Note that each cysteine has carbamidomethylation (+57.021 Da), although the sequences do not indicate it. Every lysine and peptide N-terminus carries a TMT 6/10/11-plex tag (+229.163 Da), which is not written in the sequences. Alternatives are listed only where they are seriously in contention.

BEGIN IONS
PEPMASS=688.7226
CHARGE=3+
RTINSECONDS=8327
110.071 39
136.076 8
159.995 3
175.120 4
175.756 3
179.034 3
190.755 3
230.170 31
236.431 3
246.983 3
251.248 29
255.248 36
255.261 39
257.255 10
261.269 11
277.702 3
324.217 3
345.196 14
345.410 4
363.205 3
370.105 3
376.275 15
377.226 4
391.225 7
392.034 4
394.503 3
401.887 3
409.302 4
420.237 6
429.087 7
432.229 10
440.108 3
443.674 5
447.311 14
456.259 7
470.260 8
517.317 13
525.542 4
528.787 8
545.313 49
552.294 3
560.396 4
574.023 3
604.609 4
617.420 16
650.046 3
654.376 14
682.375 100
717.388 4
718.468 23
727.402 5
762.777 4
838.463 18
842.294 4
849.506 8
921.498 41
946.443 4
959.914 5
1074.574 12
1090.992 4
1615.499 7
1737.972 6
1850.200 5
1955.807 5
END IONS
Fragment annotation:
376.275  y1 +K
447.311  y2 +A
560.396  y3 +L
617.420  y4 +G
718.468  y5 +T
849.506  y6 +M
345.196  b1 +N[Deamidated]
432.229  b2 +S
545.313  b3 +L
682.375  b4 +H
391.225  b5++ +V
838.463  b6 +G
470.260  b7++ +T
921.498  b7-H2O
517.317  a3
654.376  a4
110.071  imm H
136.076  imm Y
230.170  intact tag
Proposed sequence: N[Deamidated]SLHVGTYLMTGLAK 99%
Modified residues: deamidation on N1
Monoisotopic mass: 2063.1491 Da
Precursor error: -1.5 ppm
Share of listed intensity explained: 59%
Bonds covered: 13 of 14
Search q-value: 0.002
Observed mass: 2063.146 Da
Order not fixed by the main ion series: Y8-L9

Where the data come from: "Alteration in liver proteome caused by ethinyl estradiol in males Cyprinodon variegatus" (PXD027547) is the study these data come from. The specimen is from Cyprinodon variegatus. Sample conditions: run type: fraction series; material: liver; sex: male; TMT mix: 5 ethinyl estradiol 100 ng/L pools and 5 solvent control (DMSO) pools; time: 7 days exposure. The enzyme used for digestion was trypsin. Acquisition instrument: LTQ Orbitrap Elite.